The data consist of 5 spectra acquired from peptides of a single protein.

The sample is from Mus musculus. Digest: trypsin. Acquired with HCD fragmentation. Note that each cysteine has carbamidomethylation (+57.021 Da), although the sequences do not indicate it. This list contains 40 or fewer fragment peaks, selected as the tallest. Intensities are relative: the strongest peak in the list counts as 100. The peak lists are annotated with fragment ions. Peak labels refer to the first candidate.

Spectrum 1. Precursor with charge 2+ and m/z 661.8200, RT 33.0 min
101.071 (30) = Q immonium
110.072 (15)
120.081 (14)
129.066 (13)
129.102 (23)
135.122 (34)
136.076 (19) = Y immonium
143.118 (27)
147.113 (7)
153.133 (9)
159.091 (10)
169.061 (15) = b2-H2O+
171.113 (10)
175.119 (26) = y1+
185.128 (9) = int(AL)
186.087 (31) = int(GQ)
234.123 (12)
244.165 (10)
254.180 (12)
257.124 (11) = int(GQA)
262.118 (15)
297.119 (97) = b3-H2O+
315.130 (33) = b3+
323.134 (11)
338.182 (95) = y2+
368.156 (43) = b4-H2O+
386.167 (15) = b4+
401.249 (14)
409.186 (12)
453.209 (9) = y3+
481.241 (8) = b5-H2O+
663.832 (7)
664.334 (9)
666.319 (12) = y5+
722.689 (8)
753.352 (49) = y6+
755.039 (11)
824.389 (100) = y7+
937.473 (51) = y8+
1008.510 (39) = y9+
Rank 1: EGQALASNVDYR, 99%

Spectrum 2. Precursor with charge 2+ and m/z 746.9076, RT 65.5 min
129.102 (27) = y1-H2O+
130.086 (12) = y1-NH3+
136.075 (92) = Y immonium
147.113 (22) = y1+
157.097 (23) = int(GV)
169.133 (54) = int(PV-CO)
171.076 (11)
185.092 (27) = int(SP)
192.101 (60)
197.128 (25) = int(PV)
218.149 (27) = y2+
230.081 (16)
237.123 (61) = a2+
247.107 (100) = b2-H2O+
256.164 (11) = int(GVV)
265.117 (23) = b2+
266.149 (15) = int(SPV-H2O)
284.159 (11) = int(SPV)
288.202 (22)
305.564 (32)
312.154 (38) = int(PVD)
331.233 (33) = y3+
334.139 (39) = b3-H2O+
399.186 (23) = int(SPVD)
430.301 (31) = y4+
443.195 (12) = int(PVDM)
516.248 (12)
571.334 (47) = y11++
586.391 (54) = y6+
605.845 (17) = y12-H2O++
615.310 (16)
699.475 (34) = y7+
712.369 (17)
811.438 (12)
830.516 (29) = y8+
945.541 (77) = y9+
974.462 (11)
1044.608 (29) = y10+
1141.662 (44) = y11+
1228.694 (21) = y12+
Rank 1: YTSPVDMLGVVLAK, 99%

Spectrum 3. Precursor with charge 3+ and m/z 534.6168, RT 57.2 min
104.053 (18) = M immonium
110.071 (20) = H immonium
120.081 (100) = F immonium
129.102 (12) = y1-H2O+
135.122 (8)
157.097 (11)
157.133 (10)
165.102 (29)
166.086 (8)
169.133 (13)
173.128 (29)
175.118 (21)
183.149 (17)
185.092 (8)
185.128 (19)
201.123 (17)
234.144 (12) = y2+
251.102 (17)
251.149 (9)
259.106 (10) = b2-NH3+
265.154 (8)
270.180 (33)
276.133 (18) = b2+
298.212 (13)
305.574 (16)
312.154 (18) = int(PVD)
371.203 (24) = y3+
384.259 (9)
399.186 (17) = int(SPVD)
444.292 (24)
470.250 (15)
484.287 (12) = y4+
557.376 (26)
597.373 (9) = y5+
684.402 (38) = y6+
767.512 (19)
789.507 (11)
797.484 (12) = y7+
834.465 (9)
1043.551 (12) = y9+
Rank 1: FQSPVDMLSILHSK, 99%

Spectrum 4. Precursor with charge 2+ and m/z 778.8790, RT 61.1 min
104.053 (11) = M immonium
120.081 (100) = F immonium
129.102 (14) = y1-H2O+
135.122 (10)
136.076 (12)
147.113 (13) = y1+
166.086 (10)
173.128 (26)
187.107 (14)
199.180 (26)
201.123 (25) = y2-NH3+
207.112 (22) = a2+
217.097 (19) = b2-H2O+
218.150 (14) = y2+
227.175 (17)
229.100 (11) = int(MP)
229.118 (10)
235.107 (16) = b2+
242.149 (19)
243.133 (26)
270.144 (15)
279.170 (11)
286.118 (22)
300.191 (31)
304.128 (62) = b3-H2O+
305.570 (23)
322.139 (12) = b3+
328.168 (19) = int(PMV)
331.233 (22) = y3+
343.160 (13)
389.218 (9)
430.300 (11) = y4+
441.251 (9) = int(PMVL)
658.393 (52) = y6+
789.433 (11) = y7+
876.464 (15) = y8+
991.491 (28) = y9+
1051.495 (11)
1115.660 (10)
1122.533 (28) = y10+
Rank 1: FSSLMDSMPMVLAK, 99%

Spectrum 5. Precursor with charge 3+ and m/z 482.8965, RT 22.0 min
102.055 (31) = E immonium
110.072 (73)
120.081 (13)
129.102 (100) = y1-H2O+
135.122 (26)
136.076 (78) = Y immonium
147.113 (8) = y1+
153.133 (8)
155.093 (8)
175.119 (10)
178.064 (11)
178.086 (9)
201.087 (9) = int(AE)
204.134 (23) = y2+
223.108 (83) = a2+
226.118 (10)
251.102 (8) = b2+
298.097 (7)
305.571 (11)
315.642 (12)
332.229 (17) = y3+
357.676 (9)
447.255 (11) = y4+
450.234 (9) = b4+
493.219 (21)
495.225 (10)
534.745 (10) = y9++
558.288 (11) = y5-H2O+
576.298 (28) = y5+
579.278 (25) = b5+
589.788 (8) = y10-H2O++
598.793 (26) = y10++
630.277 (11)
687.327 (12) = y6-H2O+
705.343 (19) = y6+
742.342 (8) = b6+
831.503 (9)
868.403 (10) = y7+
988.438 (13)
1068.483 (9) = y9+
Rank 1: SYKAEYEEDKGK, 99%

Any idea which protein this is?
Nebulin (Neb, A0A571BF58).